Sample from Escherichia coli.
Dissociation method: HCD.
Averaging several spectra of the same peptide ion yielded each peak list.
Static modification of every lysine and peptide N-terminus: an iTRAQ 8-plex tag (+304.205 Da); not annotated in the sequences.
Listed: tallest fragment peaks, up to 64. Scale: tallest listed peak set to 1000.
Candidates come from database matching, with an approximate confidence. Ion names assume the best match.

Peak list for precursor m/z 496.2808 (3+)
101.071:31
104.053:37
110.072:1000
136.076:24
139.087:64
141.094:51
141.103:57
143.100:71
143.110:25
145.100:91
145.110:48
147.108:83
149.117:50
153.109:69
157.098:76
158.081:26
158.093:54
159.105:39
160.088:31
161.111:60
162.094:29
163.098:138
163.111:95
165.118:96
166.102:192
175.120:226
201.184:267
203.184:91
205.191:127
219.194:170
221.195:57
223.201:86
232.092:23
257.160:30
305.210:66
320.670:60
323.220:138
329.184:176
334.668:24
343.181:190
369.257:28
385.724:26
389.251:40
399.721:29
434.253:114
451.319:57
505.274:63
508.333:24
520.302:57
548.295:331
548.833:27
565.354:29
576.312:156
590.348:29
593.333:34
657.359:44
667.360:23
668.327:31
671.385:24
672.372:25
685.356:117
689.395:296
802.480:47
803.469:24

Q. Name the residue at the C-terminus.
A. Arginine, written R.

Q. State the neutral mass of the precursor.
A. From (m/z − 1.00728) × 3 we get 1485.821 Da.

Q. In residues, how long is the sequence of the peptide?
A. Residues: 11.

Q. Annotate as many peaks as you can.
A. 175.120 -> y1 | 505.274 -> y5 | 576.312 -> y6 | 689.395 -> y7 | 802.480 -> y8 | 434.253 -> b1 | 548.295 -> b2 | 685.356 -> b3 | 343.181 -> b3^2 | 399.721 -> b4^2 | 158.093 -> y1-NH3 | 257.160 -> y2-NH3 | 671.385 -> y7-H2O | 672.372 -> y7-NH3 | 667.360 -> b3-H2O | 668.327 -> b3-NH3 | 334.668 -> b3-NH3^2 | 520.302 -> a2 | 657.359 -> a3 | 232.092 -> internal SGS | 329.184 -> internal IASG | 110.072 -> H immonium | 305.210 -> whole tag

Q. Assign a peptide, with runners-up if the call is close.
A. ENHIIASGSVR
Estimated confidence: secure

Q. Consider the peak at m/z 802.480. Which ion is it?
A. The annotation at m/z 802.480 is y8, which stands for the last 8 residues (IIASGSVR), charge 1+.

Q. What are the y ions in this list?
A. y1, y5, y6, y7 and y8.